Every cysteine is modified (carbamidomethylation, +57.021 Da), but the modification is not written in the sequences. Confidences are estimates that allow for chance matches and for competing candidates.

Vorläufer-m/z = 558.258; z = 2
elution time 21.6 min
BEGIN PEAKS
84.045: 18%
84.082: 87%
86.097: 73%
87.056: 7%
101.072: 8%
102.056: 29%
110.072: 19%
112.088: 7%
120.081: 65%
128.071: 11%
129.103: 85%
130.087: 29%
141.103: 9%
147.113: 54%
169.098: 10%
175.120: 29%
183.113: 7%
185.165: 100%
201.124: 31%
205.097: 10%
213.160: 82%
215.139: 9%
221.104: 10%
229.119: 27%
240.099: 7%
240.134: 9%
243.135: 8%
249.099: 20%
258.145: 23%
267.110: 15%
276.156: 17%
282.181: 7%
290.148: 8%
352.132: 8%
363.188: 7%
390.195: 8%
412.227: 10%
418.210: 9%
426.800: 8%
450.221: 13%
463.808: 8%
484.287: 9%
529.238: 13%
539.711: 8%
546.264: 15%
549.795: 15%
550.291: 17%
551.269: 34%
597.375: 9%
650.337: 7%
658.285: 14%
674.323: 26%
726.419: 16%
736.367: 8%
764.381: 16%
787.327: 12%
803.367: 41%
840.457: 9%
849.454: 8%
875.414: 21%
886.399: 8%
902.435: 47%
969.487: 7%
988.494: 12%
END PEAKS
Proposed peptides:
* FGM(ox)NVTSSEK (prob. 99%)
Formula: C46H74N12O18S; Monoisotopic mass: 1114.4965 Da; Intensity explained: 37%; Protein: Phosphatidylinositol-3,5-bisphosphate 3-phosphatase MTMR14 (MTMR14, Q8NCE2); Stretches of unproven order: F1-G2
Fragment matches: 84.045: Imm-E-H2O; 84.082: Imm-K-NH3; 87.056: Imm-N; 102.056: Imm-E; 120.081: Imm-F; 129.103: y1-H2O; 130.087: y1-NH3; 147.113: y1; 205.097: b2; 258.145: y2-H2O; 276.156: y2; 352.132: b3; 363.188: y3; 450.221: y4; 551.269: y5; 650.337: y6; 764.381: y7
Likely interfering peptide: VLVEQQQDR, 2+, precursor 557.80. Ions: 175.120: y1; 213.160: b2; 290.148: y2; 546.264: y4; 674.323: y5; 803.367: y6; 902.435: y7

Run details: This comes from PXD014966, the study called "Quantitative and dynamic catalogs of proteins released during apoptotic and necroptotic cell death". The sample under study is from Homo sapiens. Sample details: time: 7 h; method: label-free. Protein cleavage by trypsin. The spectra were recorded with HCD fragmentation.